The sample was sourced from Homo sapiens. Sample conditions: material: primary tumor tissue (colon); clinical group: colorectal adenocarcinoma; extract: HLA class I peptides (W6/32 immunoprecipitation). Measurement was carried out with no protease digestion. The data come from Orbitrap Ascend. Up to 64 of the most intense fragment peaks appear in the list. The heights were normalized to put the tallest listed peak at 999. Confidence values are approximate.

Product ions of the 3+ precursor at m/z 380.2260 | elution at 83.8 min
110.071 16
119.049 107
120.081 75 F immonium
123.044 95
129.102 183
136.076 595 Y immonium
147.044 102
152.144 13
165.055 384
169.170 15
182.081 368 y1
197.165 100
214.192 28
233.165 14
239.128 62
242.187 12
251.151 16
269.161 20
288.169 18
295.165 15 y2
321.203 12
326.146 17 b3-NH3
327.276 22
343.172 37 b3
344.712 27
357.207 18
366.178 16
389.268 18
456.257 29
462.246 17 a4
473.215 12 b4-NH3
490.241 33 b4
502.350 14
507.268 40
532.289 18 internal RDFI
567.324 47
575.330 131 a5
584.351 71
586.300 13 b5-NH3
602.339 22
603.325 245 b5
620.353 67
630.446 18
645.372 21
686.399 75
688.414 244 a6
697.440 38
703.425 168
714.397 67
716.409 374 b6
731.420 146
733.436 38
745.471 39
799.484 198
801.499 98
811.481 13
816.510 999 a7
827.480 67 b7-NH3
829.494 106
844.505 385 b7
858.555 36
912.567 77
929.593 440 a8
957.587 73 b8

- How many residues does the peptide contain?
  It contains 9 residues.

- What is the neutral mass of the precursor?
  In daltons, 1137.656, from (m/z − 1.00728) × 3.

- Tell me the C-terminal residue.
  Tyrosine, written Y.

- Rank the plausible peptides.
  ARDFILKLY
Match probability: 99%

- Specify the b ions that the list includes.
  b3, b4, b5, b6, b7 and b8.

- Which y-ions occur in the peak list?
  y1 and y2.

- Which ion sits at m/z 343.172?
  m/z 343.172 is labelled b3, which refers to the first 3 residues (ARD), charge 1+.